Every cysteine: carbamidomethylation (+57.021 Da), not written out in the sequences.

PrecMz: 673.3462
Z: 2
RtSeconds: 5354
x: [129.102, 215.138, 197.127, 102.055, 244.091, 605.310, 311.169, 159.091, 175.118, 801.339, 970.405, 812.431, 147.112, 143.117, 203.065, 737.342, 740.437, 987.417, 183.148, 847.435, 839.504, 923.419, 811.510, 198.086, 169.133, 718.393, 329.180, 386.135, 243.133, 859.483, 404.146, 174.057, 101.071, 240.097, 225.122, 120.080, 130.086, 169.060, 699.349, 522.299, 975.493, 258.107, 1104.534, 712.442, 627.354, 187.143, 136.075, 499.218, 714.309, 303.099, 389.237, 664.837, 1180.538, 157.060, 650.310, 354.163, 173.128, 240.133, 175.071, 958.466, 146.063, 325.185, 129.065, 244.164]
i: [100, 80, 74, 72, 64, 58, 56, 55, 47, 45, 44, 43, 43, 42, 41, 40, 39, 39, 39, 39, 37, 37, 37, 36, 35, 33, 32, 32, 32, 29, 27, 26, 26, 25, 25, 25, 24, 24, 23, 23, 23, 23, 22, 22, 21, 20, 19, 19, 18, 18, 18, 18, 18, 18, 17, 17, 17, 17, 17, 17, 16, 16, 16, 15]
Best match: QLEQEISELEK
Conf.: 99%
Other contenders: n/a
Elemental formula: C57H96N14O23 | Error: +0.4 ppm | Intensity explained: 25% | Cleavages seen: 7 of 10 | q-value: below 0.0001 | Observed mass: 1344.678 Da | Order not fixed by the main ion series: Q1-L2, S7-E8, L9-E10
Ions assigned: a1 at 101.071 | immonium E at 102.055 | y1-H2O at 129.102 | y1-NH3 at 130.086 | y1 at 147.112 | b2-NH3 at 225.122 | b3-NH3 at 354.163 | y3 at 389.237 | y5 at 605.310 | y6 at 718.393 | y7 at 847.435 | y8-NH3 at 958.466 | y8 at 975.493 | y9 at 1104.534
Looks chimeric with: RVLSGGGLVPIGGSEDTGGYK (3+, m/z 673.69): b7 at 627.354 | b8 at 740.437 | b9 at 839.504 | y10 at 970.405 | y12 at 1180.538

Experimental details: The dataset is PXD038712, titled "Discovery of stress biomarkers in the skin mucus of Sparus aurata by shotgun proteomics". Taxonomy: Sparus aurata. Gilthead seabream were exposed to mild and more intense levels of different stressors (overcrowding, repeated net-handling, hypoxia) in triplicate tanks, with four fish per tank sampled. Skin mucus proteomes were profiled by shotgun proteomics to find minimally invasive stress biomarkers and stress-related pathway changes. Recorded for this sample: material: skin mucus; treatment: hypoxia. The sample was digested using trypsin. The mass spectrometer was Q Exactive.